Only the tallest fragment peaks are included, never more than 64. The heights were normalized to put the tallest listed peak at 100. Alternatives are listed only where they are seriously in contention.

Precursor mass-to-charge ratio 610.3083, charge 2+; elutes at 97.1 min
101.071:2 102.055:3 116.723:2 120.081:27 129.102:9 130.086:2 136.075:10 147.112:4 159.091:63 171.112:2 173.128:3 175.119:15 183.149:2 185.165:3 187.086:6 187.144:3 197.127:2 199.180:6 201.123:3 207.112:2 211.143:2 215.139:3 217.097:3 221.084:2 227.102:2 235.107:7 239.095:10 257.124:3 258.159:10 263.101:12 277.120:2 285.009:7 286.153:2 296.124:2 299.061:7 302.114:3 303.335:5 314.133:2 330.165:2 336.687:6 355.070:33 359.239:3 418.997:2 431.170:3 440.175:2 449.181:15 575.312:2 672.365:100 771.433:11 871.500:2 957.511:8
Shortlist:
- FDWVPSEIAR, 99%
Modifications: none
Molecular formula: C57H82N14O16
Monoisotopic mass: 1218.6033 Da
Intensity explained: 67%
Bond coverage: 6 of 9
Measured neutral mass: 1218.602 Da
Fragment assignments:
102.055 → immonium E
120.081 → immonium F
159.091 → immonium W
175.119 → y1
197.127 → internal VP
235.107 → a2
258.159 → internal WV-CO
263.101 → b2
286.153 → internal WV
296.124 → internal PSE-H2O
302.114 → internal DW
314.133 → internal PSE
330.165 → internal SEI
336.687 → y6²⁺
359.239 → y3
431.170 → b3-H2O
449.181 → b3
575.312 → y5
672.365 → y6
771.433 → y7
957.511 → y8

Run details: The peptides result from digestion with trypsin. Acquisition instrument: Q Exactive HF.